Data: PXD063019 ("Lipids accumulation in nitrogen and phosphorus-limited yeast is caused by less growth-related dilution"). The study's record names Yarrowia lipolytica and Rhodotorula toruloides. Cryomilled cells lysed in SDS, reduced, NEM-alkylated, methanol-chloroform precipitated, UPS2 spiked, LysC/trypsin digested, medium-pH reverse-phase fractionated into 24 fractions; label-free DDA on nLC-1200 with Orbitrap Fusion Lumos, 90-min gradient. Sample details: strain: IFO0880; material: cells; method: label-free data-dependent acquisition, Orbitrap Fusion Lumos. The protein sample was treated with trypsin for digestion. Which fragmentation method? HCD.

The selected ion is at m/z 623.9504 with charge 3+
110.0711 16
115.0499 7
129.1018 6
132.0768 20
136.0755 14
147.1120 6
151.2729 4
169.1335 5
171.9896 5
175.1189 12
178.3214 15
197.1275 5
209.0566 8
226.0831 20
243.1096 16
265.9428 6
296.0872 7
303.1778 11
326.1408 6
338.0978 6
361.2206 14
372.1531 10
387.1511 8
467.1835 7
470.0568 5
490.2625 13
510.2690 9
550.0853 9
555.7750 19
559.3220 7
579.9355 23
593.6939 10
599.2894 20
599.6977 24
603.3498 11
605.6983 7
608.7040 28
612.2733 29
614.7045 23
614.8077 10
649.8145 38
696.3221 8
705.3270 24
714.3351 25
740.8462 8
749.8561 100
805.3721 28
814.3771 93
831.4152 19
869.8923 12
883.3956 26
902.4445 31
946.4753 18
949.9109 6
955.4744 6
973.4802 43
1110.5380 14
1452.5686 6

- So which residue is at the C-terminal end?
  The residue is arginine (R).

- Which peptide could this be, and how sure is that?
  NQEAETSHAAC(nem)LESVR
Confidence: confident

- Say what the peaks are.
  immonium H 110.0711
y_1 175.1189
b_2-NH3 226.0831
b_2 243.1096
y_3 361.2206
b_3 372.1531
y_4 490.2625
y_9 2+ 555.7750
y_10 2+ 599.2894
y_5 603.3498
y_11 2+ 649.8145
y_12-H2O 2+ 705.3270
y_12 2+ 714.3351
y_13-H2O 2+ 740.8462
y_13 2+ 749.8561
y_14-H2O 2+ 805.3721
y_14 2+ 814.3771
y_15-NH3 2+ 869.8923
y_7 902.4445
y_8-H2O 955.4744
y_8 973.4802
y_9 1110.5380

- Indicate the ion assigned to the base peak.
  That peak, m/z 749.8561, is y_13 2+: the last 13 residues (AETSHAACLESVR), charge 2+.

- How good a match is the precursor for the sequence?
  By calculation the m/z is 623.9514, which means an error of -1.6 ppm.